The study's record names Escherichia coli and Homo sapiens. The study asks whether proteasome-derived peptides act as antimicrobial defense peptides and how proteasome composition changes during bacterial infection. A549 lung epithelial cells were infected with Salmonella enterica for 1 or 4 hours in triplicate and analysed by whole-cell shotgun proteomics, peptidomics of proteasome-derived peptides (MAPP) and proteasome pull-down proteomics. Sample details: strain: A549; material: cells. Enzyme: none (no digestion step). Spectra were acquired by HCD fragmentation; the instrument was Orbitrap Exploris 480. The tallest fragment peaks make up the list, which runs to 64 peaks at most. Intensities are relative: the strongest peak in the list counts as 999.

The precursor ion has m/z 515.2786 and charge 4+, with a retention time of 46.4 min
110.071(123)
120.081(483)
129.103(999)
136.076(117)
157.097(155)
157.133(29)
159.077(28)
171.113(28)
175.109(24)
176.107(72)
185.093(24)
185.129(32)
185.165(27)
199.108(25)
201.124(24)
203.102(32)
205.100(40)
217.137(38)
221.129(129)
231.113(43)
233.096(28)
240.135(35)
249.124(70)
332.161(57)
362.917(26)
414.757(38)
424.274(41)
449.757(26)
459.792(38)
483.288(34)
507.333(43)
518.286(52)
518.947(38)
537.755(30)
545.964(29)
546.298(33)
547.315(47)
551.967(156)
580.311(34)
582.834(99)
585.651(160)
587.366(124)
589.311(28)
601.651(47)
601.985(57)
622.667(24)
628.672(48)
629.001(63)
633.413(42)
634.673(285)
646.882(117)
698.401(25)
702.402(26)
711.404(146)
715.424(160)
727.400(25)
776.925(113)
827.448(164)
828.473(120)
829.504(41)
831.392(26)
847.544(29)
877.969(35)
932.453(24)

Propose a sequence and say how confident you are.
GVFTTMEKAGAHLQGGAKRV
Est. probability: 99%

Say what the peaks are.
110.07 [immonium H] | 120.08 [immonium F] | 129.10 [a2] | 157.10 [b2] | 175.11 [TT-CO internal] | 185.09 [TT-H2O internal] | 203.10 [TT internal] | 205.10 [TM-CO internal] | 221.13 [FT-CO internal] | 231.11 [FT-H2O internal] | 233.10 [TM internal] | 249.12 [FT internal] | 414.76 [y8^2] | 483.29 [y9^2] | 518.29 [y15^3] | 547.32 [y11^2] | 551.97 [y16^3] | 582.83 [y12^2] | 585.65 [y17^3] | 587.37 [y6] | 634.67 [y18^3] | 646.88 [y13^2] | 698.40 [y7-NH3] | 702.40 [y14-H2O^2] | 711.40 [y14^2] | 715.42 [y7] | 776.93 [y15^2] | 827.45 [y16^2] | 877.97 [y17^2]